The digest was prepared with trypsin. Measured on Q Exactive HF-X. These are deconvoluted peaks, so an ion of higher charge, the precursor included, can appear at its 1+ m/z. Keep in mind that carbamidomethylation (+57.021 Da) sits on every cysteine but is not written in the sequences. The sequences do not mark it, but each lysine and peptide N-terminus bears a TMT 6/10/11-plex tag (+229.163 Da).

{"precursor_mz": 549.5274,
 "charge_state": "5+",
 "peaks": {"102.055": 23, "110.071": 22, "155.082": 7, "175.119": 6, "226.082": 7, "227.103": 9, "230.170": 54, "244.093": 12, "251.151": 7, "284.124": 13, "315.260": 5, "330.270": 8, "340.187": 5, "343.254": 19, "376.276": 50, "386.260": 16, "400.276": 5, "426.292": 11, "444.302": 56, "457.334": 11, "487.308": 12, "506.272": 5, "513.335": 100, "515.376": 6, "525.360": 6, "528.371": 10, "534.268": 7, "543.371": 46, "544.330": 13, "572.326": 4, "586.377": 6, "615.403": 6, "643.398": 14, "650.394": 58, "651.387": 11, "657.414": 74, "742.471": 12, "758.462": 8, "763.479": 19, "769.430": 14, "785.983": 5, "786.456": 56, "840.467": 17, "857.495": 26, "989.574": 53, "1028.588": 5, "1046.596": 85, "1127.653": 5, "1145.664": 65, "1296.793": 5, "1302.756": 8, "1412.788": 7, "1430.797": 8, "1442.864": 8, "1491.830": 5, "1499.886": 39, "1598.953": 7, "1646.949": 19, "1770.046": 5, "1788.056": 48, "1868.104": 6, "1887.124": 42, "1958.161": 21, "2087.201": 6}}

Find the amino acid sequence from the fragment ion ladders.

The precursor's neutral mass is 2742.601 Da, given m/z 549.5274 and charge 5+.

Reading the y ions from the C-terminus, with water plus a proton (19.018) as the start:
y1 376.276: +357.258 = K(+229.16)
y2 513.335: +137.059 = H
y3 650.394: +137.059 = H
y4 763.479: +113.085 = L/I
y6 989.574: +226.095 = maybe E + P; order not shown
y7 1046.596: +57.022 = G
y8 1145.664: +99.068 = V
y? 1430.797: +285.133 = maybe E + R, or V + W; order not shown
y? 1788.056: +357.259 = K(+229.16)
y? 1887.124: +99.068 = V
y? 1958.161: +71.037 = A
y? 2087.201: +129.040 = E
Going from the last y ion to the whole peptide (MH+): 656.41 = a gap of unknown composition

b series from the N-terminal end, starting value H+ (1.007):
b1 343.254: +342.247 = L/I with the terminal +229.16
b2 444.302: +101.048 = T
b3 543.371: +99.069 = V
b4 657.414: +114.043 = N
b5 786.456: +129.042 = E
b6 857.495: +71.039 = A
b? 1442.864: +585.369 = a gap of unknown composition
b? 1499.886: +57.022 = G
b? 1598.953: +99.067 = V

The complement of y 1430.797 lies 129.05 from b 1442.864: E

The steps fix LTVNEAVKEGVVG[226.095 Da]LHHK, where a mass stands for residues that they leave open. L is written for L/I.

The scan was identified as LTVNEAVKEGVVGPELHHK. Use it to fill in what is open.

- PE: calculated 226.095, observed 226.095
Whole peptide: calculated 2742.600 Da, measured 2742.601.

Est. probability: 99%
Assignments: 102.055 -> immonium E | 110.071 -> immonium H | 155.082 -> internal GP | 226.082 -> internal NE-H2O | 227.103 -> internal PE | 230.170 -> tag ion | 244.093 -> internal NE | 251.151 -> internal LH | 284.124 -> internal GPE | 315.260 -> a1 | 340.187 -> internal PEL | 343.254 -> b1 | 376.276 -> y1 | 426.292 -> b2-H2O | 444.302 -> b2 | 457.334 -> internal VK | 487.308 -> internal KE | 513.335 -> y2 | 515.376 -> a3 | 525.360 -> b3-H2O | 528.371 -> internal AVK | 543.371 -> b3 | 544.330 -> internal KEG | 586.377 -> internal VKE | 643.398 -> internal VKEG | 650.394 -> y3 | 651.387 -> y10++ | 657.414 -> b4 | 758.462 -> a5 | 763.479 -> y4 | 769.430 -> b5-NH3 | 786.456 -> b5 | 840.467 -> b6-NH3 | 857.495 -> b6 | 989.574 -> y6 | 1028.588 -> y7-H2O | 1046.596 -> y7 | 1127.653 -> y8-H2O | 1145.664 -> y8 | 1296.793 -> b8-NH3 | 1412.788 -> y11-H2O | 1430.797 -> y11 | 1442.864 -> b9 | 1499.886 -> b10 | 1598.953 -> b11 | 1770.046 -> y12-H2O | 1788.056 -> y12 | 1887.124 -> y13 | 1958.161 -> y14 | 2087.201 -> y15